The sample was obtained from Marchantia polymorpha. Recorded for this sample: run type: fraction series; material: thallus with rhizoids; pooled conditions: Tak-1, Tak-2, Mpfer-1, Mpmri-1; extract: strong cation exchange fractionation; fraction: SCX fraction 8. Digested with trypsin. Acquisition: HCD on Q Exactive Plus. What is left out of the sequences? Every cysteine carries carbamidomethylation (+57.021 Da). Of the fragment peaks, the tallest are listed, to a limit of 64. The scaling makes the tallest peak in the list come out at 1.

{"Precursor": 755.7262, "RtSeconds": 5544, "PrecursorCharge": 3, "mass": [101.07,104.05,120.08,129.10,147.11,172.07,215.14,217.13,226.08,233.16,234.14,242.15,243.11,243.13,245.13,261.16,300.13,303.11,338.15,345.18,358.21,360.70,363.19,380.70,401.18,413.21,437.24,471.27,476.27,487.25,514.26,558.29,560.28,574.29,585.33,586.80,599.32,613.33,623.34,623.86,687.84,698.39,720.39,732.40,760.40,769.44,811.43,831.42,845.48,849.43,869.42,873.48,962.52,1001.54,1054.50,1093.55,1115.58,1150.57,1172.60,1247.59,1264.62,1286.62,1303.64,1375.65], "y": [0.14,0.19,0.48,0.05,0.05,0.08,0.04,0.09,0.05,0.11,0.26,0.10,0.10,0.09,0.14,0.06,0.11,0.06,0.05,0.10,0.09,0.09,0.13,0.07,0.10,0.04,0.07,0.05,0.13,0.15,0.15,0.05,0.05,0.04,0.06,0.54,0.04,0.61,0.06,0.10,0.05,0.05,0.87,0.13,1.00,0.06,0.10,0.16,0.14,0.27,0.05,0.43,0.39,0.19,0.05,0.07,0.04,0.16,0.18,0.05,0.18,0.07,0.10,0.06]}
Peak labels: 147.11 = y1 | 234.14 = y2 | 363.19 = y3 | 476.27 = y4 | 623.34 = y5 | 720.39 = y6 | 360.70 = y6^2 | 849.43 = y7 | 962.52 = y8 | 1093.55 = y9 | 1150.57 = y10 | 1264.62 = y11 | 401.18 = b3 | 514.26 = b4 | 613.33 = b5 | 760.40 = b6 | 380.70 = b6^2 | 873.48 = b7 | 437.24 = b7^2 | 1001.54 = b8 | 1115.58 = b9 | 558.29 = b9^2 | 1172.60 = b10 | 586.80 = b10^2 | 1303.64 = b11 | 129.10 = y1-H2O | 345.18 = y3-H2O | 831.42 = y7-H2O | 1247.59 = y11-NH3 | 1375.65 = y12-NH3 | 687.84 = y12-H2O^2 | 1286.62 = b11-NH3 | 585.33 = a5 | 732.40 = a6 | 845.48 = a7 | 172.07 = internal-NG | 215.14 = internal-LE-CO | 217.13 = internal-PF-CO | 233.16 = internal-FI-CO | 242.15 = internal-IQ | 243.11 = internal-QN | 243.13 = internal-LE | 245.13 = internal-PF | 261.16 = internal-FI | 300.13 = internal-QNG | 303.11 = internal-NGM | 358.21 = internal-PFL | 413.21 = internal-IQNG | 487.25 = internal-LEPF | 574.29 = internal-PFLES | 101.07 = Imm-Q | 104.05 = Imm-M | 120.08 = Imm-F
First choice: REDLVFIQNGMLEPFLESK
Estimated probability: 99%
Other possibilities: none
Modified residues: none; Error: +2.5 ppm; Backbone bonds with an ion: 16 of 18; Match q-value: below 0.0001; Taxon: Marchantia polymorpha; Order not shown by the fragments: R1-D3